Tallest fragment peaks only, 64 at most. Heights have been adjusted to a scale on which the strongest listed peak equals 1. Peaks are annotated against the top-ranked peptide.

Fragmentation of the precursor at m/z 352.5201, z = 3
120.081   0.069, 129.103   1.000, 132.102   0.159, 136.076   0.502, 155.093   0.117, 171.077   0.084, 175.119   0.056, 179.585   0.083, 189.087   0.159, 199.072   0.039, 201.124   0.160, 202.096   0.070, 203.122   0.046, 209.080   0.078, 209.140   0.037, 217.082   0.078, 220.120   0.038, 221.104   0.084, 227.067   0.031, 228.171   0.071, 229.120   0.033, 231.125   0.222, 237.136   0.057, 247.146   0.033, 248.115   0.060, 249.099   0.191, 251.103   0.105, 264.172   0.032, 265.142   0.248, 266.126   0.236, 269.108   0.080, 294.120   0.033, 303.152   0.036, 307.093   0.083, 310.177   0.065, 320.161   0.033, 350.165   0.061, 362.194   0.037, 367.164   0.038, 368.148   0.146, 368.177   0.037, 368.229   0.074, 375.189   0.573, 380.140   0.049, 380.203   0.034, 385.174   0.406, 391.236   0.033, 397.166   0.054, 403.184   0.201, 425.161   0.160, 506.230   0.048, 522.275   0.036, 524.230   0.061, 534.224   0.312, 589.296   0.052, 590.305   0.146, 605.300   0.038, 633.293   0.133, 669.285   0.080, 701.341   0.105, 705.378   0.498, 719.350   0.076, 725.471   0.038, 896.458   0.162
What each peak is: 132.102 (y1 +I), 266.126 (b2 +HQ), 403.184 (b3 +H), 202.096 (b3++), 534.224 (b4 +M), 633.293 (b5 +V), 248.115 (b2-H2O), 249.099 (b2-NH3), 385.174 (b3-H2O), 375.189 (a3), 506.230 (a4), 605.300 (a5), 368.177 (internal HMV), 391.236 (internal VKY), 397.166 (internal QHM), 522.275 (internal MVKY), 136.076 (immonium Y)
Matches: {"HQHMVKYI": "99%"}
Modifications: none
Monoisotopic mass: 1054.5382 Da
Error: +0.2 ppm
Explained intensity: 38%
Backbone bonds with an ion: 5 of 7
Organism: Homo sapiens
Neutral mass: 1054.538 Da

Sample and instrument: The sample derives from Homo sapiens. Sample details: material: lung tumor tissue; clinical group: non-small cell lung carcinoma; extract: MHC class I immunoprecipitation (W6/32), eluted peptides. Take into account that no protease digestion was applied to these peptides. The instrument was orbitrap.